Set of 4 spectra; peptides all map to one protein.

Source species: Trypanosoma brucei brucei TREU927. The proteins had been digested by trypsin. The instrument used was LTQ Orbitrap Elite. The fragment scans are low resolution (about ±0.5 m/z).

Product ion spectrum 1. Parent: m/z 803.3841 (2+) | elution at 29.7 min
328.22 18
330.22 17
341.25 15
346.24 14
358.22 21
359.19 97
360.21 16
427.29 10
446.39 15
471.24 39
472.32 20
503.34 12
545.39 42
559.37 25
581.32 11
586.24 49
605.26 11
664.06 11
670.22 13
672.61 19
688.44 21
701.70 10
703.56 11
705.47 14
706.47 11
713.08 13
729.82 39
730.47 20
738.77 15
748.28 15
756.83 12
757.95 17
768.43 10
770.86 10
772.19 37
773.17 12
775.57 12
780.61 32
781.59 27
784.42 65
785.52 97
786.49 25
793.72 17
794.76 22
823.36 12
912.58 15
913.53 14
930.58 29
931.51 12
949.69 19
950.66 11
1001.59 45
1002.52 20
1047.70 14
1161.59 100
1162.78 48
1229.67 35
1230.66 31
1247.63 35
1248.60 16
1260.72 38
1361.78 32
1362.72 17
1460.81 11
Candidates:
1. FPTVC[Carbamidomethyl]AQNESLPDK | 0.99
Annotated peaks:
328.22 18 b3-H2O
330.22 17 unknown
341.25 15 y3-H2O
346.24 14 b3
358.22 21 unknown
359.19 97 y3
360.21 16 y3 M+1
427.29 10 b4-H2O
446.39 15 unknown
471.24 39 unknown
472.32 20 y4
503.34 12 unknown
545.39 42 unknown
559.37 25 y5
581.32 11 y10++
586.24 49 unknown
605.26 11 b5
664.06 11 unknown
670.22 13 unknown
672.61 19 unknown
688.44 21 y6
701.70 10 unknown
703.56 11 unknown
705.47 14 unknown
706.47 11 unknown
713.08 13 unknown
729.82 39 y13++
730.47 20 unknown
738.77 15 unknown
748.28 15 unknown
756.83 12 unknown
757.95 17 unknown
768.43 10 unknown
770.86 10 unknown
772.19 37 unknown
773.17 12 unknown
775.57 12 unknown
780.61 32 unknown
781.59 27 unknown
784.42 65 unknown
785.52 97 unknown
786.49 25 unknown
793.72 17 unknown
794.76 22 unknown
823.36 12 unknown
912.58 15 unknown
913.53 14 unknown
930.58 29 y8
931.51 12 y8 M+1
949.69 19 unknown
950.66 11 unknown
1001.59 45 y9
1002.52 20 y9 M+1
1047.70 14 unknown
1161.59 100 y10
1162.78 48 y10 M+1
1229.67 35 b11-H2O
1230.66 31 b11-H2O M+1
1247.63 35 b11
1248.60 16 b11 M+1
1260.72 38 y11
1361.78 32 y12
1362.72 17 y12 M+1
1460.81 11 unknown

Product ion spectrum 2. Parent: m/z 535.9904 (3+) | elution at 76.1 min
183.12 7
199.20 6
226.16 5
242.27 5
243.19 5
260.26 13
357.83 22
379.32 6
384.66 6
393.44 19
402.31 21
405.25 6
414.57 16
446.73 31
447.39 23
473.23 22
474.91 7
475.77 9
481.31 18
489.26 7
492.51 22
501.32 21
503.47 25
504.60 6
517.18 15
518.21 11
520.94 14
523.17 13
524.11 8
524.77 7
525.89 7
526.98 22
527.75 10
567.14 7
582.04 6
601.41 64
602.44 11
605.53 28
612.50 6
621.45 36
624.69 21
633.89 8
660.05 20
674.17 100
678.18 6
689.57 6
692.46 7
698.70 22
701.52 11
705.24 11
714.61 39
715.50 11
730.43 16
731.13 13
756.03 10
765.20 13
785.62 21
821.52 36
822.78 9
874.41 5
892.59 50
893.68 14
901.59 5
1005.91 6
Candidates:
1. IPPALLSEAIQNVLK | 0.99
Annotated peaks:
183.12 7 unknown
199.20 6 unknown
226.16 5 unknown
242.27 5 y2-H2O
243.19 5 y2-NH3
260.26 13 y2
357.83 22 y6++
379.32 6 b4
384.66 6 unknown
393.44 19 y7++
402.31 21 b8-H2O++
405.25 6 unknown
414.57 16 unknown
446.73 31 b9++
447.39 23 unknown
473.23 22 unknown
474.91 7 unknown
475.77 9 unknown
481.31 18 unknown
489.26 7 unknown
492.51 22 b5 or y9-H2O++
501.32 21 y9++
503.47 25 b10++
504.60 6 unknown
517.18 15 unknown
518.21 11 unknown
520.94 14 unknown
523.17 13 unknown
524.11 8 unknown
524.77 7 unknown
525.89 7 unknown
526.98 22 unknown
527.75 10 unknown
567.14 7 unknown
582.04 6 unknown
601.41 64 y5
602.44 11 y5 M+1
605.53 28 b6
612.50 6 unknown
621.45 36 unknown
624.69 21 b12++
633.89 8 unknown
660.05 20 unknown
674.17 100 b13++
678.18 6 unknown
689.57 6 y13-H2O++
692.46 7 b7
698.70 22 y13++
701.52 11 unknown
705.24 11 unknown
714.61 39 y6
715.50 11 y6 M+1
730.43 16 b14++
731.13 13 unknown
756.03 10 unknown
765.20 13 unknown
785.62 21 y7
821.52 36 b8
822.78 9 unknown
874.41 5 unknown
892.59 50 b9
893.68 14 b9 M+1
901.59 5 unknown
1005.91 6 unknown

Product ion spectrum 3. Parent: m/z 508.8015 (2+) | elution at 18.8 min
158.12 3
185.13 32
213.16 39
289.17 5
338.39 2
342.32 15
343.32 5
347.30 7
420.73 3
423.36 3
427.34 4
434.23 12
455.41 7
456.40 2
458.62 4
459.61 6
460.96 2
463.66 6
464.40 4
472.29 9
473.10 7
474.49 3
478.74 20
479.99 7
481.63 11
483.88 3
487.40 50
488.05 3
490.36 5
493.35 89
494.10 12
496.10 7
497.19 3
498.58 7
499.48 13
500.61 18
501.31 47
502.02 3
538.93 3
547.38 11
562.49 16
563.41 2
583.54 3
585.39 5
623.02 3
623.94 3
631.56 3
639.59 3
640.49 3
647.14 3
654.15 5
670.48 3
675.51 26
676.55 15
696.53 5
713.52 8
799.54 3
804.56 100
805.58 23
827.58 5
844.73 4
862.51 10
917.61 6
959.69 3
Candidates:
1. VLELQSTVK | 0.99
Annotated peaks:
158.12 3 unknown
185.13 32 a2
213.16 39 b2
289.17 5 unknown
338.39 2 unknown
342.32 15 b3
343.32 5 unknown
347.30 7 y3
420.73 3 unknown
423.36 3 unknown
427.34 4 a4
434.23 12 y4
455.41 7 b4
456.40 2 b4 M+1
458.62 4 unknown
459.61 6 unknown
460.96 2 unknown
463.66 6 unknown
464.40 4 unknown
472.29 9 unknown
473.10 7 unknown
474.49 3 unknown
478.74 20 unknown
479.99 7 unknown
481.63 11 unknown
483.88 3 unknown
487.40 50 unknown
488.05 3 unknown
490.36 5 unknown
493.35 89 unknown
494.10 12 unknown
496.10 7 unknown
497.19 3 unknown
498.58 7 unknown
499.48 13 unknown
500.61 18 unknown
501.31 47 unknown
502.02 3 unknown
538.93 3 unknown
547.38 11 unknown
562.49 16 y5
563.41 2 y5 M+1
583.54 3 b5
585.39 5 unknown
623.02 3 unknown
623.94 3 unknown
631.56 3 unknown
639.59 3 unknown
640.49 3 unknown
647.14 3 unknown
654.15 5 unknown
670.48 3 b6
675.51 26 y6
676.55 15 unknown
696.53 5 unknown
713.52 8 unknown
799.54 3 unknown
804.56 100 y7
805.58 23 y7 M+1
827.58 5 unknown
844.73 4 unknown
862.51 10 unknown
917.61 6 y8
959.69 3 unknown

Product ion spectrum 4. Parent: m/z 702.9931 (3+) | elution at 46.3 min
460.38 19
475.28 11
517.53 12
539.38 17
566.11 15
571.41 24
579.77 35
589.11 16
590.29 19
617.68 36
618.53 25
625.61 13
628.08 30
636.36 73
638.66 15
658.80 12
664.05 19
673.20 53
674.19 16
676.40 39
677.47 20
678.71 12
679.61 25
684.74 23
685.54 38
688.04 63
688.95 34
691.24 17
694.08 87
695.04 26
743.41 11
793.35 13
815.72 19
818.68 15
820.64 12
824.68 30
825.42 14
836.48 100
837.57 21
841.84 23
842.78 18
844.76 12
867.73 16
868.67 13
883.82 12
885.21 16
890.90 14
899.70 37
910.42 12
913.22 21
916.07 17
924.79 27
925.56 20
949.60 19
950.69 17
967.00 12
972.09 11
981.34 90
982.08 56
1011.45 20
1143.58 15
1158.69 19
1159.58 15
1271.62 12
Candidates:
1. KMC[Carbamidomethyl]NQYDAFLC[Carbamidomethyl]SESIIK | 0.99
Annotated peaks:
460.38 19 y4
475.28 11 y8++
517.53 12 unknown
539.38 17 unknown
566.11 15 unknown
571.41 24 unknown
579.77 35 b9++
589.11 16 unknown
590.29 19 unknown
617.68 36 unknown
618.53 25 unknown
625.61 13 unknown
628.08 30 unknown
636.36 73 b10++
638.66 15 unknown
658.80 12 unknown
664.05 19 unknown
673.20 53 unknown
674.19 16 unknown
676.40 39 y6
677.47 20 y6 M+1
678.71 12 unknown
679.61 25 unknown
684.74 23 unknown
685.54 38 unknown
688.04 63 unknown
688.95 34 unknown
691.24 17 unknown
694.08 87 unknown
695.04 26 unknown
743.41 11 unknown
793.35 13 unknown
815.72 19 unknown
818.68 15 unknown
820.64 12 unknown
824.68 30 b13++
825.42 14 b6
836.48 100 y7
837.57 21 y7 M+1
841.84 23 unknown
842.78 18 unknown
844.76 12 y14++
867.73 16 b14++
868.67 13 unknown
883.82 12 unknown
885.21 16 unknown
890.90 14 unknown
899.70 37 unknown
910.42 12 unknown
913.22 21 unknown
916.07 17 unknown
924.79 27 y15++ or b15++
925.56 20 unknown
949.60 19 y8
950.69 17 unknown
967.00 12 unknown
972.09 11 b16-H2O++
981.34 90 b16++
982.08 56 unknown
1011.45 20 b8
1143.58 15 unknown
1158.69 19 unknown
1159.58 15 unknown
1271.62 12 b10

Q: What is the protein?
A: Ribosomal protein (Tb10.05.0220, Q383V8).

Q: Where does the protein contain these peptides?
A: IPPALLSEAIQNVLK (4-18), KMCNQYDAFLCSESIIK (99-115), FPTVCAQNESLPDK (131-144), VLELQSTVK (145-153).

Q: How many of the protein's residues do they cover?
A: Coverage 26% (55/214 residues).